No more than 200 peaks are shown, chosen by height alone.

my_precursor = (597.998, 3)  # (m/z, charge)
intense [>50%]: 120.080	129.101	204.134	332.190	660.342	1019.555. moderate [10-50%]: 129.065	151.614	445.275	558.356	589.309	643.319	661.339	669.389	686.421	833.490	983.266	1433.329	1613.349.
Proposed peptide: KQFGQAIGEFQLIQGK (99%)
Formula: C82H130N22O23 | Monoisotopic mass: 1790.9679 Da | Backbone bonds with an ion: 9 of 15 | Observed mass: 1790.972 Da
Fragment annotation: [(120.080, "b2-H2O(2+)"), (129.101, "y1-H2O"), (204.134, "y2"), (332.190, "y3"), (445.275, "y4"), (558.356, "y5"), (589.309, "b5"), (643.319, "b6-NH3"), (660.342, "b6"), (669.389, "y6-NH3"), (686.421, "y6"), (833.490, "y7"), (1019.555, "y9")]

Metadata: Proteolysis: trypsin. The measurements used Orbitrap Exploris 480 as the mass spectrometer and HCD for fragmentation.